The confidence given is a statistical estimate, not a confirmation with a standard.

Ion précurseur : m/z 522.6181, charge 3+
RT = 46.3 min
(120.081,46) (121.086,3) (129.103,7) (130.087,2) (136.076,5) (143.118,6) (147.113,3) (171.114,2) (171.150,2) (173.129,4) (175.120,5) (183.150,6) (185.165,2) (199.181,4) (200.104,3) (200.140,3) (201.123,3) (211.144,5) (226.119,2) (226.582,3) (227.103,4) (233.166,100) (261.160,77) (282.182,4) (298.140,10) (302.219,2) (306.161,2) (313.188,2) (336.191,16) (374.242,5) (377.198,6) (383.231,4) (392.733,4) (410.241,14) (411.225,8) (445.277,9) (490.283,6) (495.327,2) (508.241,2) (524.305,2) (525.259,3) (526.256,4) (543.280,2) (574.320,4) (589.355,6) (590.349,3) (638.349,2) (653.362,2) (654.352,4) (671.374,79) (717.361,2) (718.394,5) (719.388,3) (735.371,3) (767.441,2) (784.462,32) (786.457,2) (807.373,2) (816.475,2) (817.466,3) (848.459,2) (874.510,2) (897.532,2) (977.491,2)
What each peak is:
y1 175.120
y2 306.161
y3 377.198
y4 490.283
y5 589.355
y6 718.394
b7 735.371
b8 848.459
b9 977.491
b7-H2O 717.361
Imm-F 120.081
Imm-F+i 121.086
Peptide call: KFESGVSLEVIAMR
Posterior probability: 0.99
Modifications: none | Elemental formula: C69H116N18O21S | Calculated monoisotopic mass: 1564.8283 Da | Precursor mass error: +2.7 ppm | Cleavages seen: 7 of 13 | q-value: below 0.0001 | Observed mass: 1564.832 Da | Stretches of unproven order: K1-S7

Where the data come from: Sample species: Arabidopsis thaliana. The protein sample was treated with trypsin for digestion. Instrument: Orbitrap Exploris 240 (fragmentation by HCD).